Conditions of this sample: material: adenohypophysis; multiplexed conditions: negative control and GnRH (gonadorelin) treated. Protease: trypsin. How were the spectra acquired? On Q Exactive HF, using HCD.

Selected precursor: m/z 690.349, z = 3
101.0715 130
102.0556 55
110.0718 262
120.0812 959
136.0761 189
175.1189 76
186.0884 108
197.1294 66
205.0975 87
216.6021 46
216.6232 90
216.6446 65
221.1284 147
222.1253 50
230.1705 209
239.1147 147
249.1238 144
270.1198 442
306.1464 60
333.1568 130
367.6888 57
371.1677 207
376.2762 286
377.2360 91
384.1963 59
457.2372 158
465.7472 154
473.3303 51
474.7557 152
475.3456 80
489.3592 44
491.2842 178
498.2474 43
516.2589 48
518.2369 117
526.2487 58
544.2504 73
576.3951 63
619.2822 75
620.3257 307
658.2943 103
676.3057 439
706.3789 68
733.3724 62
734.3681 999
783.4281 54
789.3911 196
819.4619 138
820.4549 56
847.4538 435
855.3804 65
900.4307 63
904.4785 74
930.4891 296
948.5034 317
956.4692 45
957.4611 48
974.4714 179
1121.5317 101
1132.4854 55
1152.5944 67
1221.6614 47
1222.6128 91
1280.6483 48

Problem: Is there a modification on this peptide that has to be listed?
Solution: Yes, a TMT 6/10/11-plex tag on the N-terminus.

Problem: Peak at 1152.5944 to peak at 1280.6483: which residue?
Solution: Gap of 128.0539 observed, consistent with residue mass 128.0586 for glutamine (Q).

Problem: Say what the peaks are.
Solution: 270.1198 y2 +HN; 371.1677 y3 +T; 186.0884 y3++; 518.2369 y4 +F; 619.2822 y5 +T; 676.3057 y6 +G; 789.3911 y7 +L; 974.4714 y9 +GQ; 1121.5317 y10 +F; 377.2360 b1 +(tmt)-F; 491.2842 b2 +N; 620.3257 b3 +E; 734.3681 b4 +N; 847.4538 b5 +I; 948.5034 b6 +T; 1152.5944 b8 +FG; 1280.6483 b9 +Q; 658.2943 y6-H2O; 900.4307 y8-NH3; 956.4692 y9-H2O; 930.4891 b6-H2O; 819.4619 a5; 205.0975 int FG; 221.1284 int TF-CO; 239.1147 int TH; 249.1238 int TF; 306.1464 int TFG; 333.1568 int FGQ; 101.0715 Q immonium; 102.0556 E immonium; 110.0718 H immonium; 120.0812 F immonium; 230.1705 tag ion

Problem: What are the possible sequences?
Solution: (tmt)-FNENITFGQLGTFTHN
Estimated confidence: almost certain